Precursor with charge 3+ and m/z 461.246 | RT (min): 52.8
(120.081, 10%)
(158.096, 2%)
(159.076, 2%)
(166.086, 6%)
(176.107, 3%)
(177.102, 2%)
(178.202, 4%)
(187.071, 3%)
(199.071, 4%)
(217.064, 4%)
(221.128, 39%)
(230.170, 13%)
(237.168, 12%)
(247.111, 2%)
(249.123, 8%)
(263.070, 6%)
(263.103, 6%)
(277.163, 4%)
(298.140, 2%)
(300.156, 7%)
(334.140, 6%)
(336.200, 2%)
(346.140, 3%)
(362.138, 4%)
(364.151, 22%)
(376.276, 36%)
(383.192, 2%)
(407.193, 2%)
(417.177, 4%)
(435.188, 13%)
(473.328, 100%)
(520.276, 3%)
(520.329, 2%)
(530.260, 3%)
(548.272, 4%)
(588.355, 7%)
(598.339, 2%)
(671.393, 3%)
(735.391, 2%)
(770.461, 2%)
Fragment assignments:
  473.328 y2
  221.128 a2
  376.276 y1
  364.151 b3
  230.170 tag ion
  435.188 b4
  237.168 y2++
  120.081 immonium F
  249.123 b2
  300.156 internal DAI
  588.355 y3
  263.103 internal FD
  263.070 internal M(+15.99)D
  334.140 internal FDA
  362.138 internal VM(+15.99)D
  417.177 b4-H2O
  548.272 b5
  187.071 internal DA
  671.393 y4-CH4SO
  530.260 b5-H2O
  346.140 b3-H2O
  520.276 a5
  247.111 internal VM(+15.99)
  770.461 y5-CH4SO
  735.391 y4
  407.193 a4
  159.076 internal DA-CO
Top candidate: TFDAIVM(+15.99)DPK(+229.16)
Probability correct: 99%
Elemental formula: C59[13C]4H101N12[15N]O19S
Intensity explained: 89%
Organism: Mus musculus

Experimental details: Sampled organism(s): Mus musculus. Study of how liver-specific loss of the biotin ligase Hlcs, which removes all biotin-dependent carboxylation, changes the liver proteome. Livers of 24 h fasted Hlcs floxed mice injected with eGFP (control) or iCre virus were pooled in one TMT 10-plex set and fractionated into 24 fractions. Protein digestion was performed with trypsin. Fragmentation: HCD; instrument: Orbitrap Fusion Lumos.